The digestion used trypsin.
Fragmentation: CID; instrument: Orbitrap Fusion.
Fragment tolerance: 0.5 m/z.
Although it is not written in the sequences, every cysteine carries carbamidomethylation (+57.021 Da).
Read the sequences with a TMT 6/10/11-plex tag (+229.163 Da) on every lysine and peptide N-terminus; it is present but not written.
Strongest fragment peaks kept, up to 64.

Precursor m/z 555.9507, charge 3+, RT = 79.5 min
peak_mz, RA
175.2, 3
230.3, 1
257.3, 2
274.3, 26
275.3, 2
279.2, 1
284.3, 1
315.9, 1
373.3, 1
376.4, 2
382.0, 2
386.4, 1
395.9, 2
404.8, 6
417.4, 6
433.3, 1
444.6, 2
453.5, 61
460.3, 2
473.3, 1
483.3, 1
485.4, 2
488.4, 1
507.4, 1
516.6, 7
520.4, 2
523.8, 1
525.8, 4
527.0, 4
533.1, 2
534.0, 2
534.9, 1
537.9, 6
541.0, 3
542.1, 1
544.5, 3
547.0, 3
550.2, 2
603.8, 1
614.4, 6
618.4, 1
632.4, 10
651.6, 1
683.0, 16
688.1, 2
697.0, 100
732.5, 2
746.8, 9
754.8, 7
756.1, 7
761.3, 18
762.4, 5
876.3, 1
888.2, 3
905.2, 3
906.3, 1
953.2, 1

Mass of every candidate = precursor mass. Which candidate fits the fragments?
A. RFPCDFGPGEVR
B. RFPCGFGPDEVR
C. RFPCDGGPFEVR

RFPCDFGPGEVR, labeled A.

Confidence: 99%
Annotation: y1 = 175.2; y2 = 274.3; b5²⁺ = 453.5; b6²⁺ = 527.0; y6 = 614.4; b9²⁺ = 632.4; b10²⁺ = 697.0; b11²⁺ = 746.8; y7 = 761.3; y7 M+1 = 762.4